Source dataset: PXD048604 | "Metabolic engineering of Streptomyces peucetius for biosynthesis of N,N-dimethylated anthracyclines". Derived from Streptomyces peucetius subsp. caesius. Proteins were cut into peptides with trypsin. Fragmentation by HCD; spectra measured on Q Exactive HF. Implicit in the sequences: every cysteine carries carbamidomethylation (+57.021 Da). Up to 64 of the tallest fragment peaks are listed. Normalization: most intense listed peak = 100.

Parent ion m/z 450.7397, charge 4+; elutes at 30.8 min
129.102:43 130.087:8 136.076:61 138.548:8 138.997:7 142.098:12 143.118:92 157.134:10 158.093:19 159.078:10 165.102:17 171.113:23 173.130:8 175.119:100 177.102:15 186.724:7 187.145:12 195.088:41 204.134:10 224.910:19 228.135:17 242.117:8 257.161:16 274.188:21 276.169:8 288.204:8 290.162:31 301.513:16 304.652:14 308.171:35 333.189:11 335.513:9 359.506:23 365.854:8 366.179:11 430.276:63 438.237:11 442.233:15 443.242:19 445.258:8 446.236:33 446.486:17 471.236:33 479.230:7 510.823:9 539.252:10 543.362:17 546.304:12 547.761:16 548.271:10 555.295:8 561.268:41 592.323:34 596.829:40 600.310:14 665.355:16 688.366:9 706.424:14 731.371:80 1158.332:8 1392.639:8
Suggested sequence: HGLYHTNRDYLGVVR
Assignment confidence: 99%
Mass error: +3.9 ppm | Matched intensity: 57% | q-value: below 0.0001 | Residues whose order the peaks leave open: H1-G2, N7-D9, G12-V13
Ions assigned: 175.119: y1+ +R | 274.188: y2+ +V | 430.276: y4+ +GV | 543.362: y5+ +L | 706.424: y6+ +Y | 546.304: y9++ +NRD | 596.829: y10++ +T | 665.355: y11++ +H | 195.088: b2+ +HG | 308.171: b3+ +L | 471.236: b4+ +Y | 304.652: b5++ +H | 547.761: b9++ | 158.093: y1-NH3+ | 257.161: y2-NH3+ | 290.162: b3-H2O+ | 539.252: b9-NH3++ | 443.242: a4+ | 446.236: prec-H2O++++ | 446.486: prec-NH3++++ | 143.118: internal GL-CO | 171.113: internal GL | 136.076: imm. Y